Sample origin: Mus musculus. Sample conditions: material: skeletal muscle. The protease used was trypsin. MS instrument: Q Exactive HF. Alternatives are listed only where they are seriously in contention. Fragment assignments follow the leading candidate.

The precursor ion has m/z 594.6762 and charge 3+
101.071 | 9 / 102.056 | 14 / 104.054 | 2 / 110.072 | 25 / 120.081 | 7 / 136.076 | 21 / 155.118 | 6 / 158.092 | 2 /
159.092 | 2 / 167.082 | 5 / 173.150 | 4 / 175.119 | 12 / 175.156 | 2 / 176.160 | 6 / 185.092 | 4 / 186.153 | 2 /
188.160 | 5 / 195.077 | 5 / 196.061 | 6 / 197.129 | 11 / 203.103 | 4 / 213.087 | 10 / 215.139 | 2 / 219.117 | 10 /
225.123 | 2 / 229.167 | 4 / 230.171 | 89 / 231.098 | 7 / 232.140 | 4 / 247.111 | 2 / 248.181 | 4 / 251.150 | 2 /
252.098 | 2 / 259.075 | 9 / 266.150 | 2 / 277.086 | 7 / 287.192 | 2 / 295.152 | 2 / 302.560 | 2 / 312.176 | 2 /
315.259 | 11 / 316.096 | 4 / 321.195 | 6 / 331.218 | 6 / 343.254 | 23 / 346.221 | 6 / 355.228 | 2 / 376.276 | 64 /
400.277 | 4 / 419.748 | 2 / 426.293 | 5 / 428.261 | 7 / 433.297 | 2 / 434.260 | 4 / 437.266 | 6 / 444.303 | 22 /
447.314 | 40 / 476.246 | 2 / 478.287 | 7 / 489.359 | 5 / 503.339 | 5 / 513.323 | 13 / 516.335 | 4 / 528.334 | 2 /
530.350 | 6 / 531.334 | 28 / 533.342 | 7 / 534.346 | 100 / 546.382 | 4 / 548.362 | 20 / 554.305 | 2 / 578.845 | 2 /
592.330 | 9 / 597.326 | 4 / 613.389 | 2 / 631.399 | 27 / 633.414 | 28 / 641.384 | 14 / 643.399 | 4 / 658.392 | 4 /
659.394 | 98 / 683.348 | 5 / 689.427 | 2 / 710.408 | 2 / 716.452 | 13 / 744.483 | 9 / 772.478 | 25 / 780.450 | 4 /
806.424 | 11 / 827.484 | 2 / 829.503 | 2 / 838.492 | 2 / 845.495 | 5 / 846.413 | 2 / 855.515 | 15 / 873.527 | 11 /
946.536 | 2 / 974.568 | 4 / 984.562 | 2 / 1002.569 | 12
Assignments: 376.28 [y1], 447.31 [y2], 534.35 [y3], 633.41 [y4], 780.45 [y5], 343.25 [b1], 444.30 [b2], 531.33 [b3], 659.39 [b4], 772.48 [b5], 873.53 [b6], 1002.57 [b7], 516.34 [y3-18], 716.45 [y5-64], 845.50 [y6-64], 946.54 [y7-64], 426.29 [b2-18], 513.32 [b3-18], 641.38 [b4-18], 855.52 [b6-18], 984.56 [b7-18], 315.26 [a1], 503.34 [a3], 631.40 [a4], 744.48 [a5], 974.57 [a7], 197.13 [internal IT-18], 203.10 [internal TE-28], 213.09 [internal TE-18], 215.14 [internal IT], 219.12 [internal M(+15.99)V-28], 231.10 [internal TE], 247.11 [internal M(+15.99)V], 259.08 [internal EM(+15.99)-18], 277.09 [internal EM(+15.99)], 101.07 [immonium Q], 102.06 [immonium E], 104.05 [immonium M], 230.17 [tag ion]
Proposed peptide: (+229.16)-LTSQITEM(+15.99)VSAK(+229.16) (99%)
Modifications: a TMT 6/10/11-plex tag on the N-terminus, oxidation on M8 and a TMT 6/10/11-plex tag on K12
Monoisotopic mass: 1781.0010 Da
Mass error: +3.2 ppm
Cleavages seen: 11 of 11
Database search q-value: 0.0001
Precursor neutral mass: 1781.007 Da
Probable second peptide in the scan: (+229.16)-TFNVDMYEEIHR [z=3] - 175.12 [y1], 312.18 [y2], 478.29 [b2], 554.31 [y4], 592.33 [b3], 683.35 [y5], 806.42 [b5], 846.41 [y6]